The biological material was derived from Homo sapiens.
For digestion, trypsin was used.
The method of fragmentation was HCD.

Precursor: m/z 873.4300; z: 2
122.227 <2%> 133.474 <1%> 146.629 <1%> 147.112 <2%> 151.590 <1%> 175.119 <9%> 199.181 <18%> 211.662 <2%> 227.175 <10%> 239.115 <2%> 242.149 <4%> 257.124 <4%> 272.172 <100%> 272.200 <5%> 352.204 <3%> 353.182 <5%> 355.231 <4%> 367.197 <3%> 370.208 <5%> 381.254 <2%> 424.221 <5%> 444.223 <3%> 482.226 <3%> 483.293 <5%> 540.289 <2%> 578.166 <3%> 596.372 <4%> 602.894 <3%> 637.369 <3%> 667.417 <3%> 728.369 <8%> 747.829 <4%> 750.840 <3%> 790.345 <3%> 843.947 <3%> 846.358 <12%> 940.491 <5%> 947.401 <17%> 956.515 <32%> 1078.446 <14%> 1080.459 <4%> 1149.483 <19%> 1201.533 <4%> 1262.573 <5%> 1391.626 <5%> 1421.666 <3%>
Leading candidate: LLQQLAMTGSEEGDPR at M+1, 0.90
Modifications: none
Monoisotopic mass: 1743.8461 Da
Share of listed intensity explained: 76%
Bonds covered: 11 of 15
Protein match: GTPase-activating protein and VPS9 domain-containing protein 1 (GAPVD1, Q14C86)
Position in protein: 347-362
Protein's organism: Homo sapiens
Residues the ladder does not order: S10-E12, G13-D14
What each peak is: 175.12: y1, 272.17: y2, 444.22: y4, 846.36: y8, 947.40: y9, 1078.45: y10, 1149.48: y11, 1262.57: y12, 227.18: b2, 355.23: b3, 483.29: b4, 596.37: b5, 667.42: b6, 956.52: b9, 750.84: y14-H2O++, 199.18: a2, 242.15: internal LQ, 257.12: internal QQ, 370.21: internal LQQ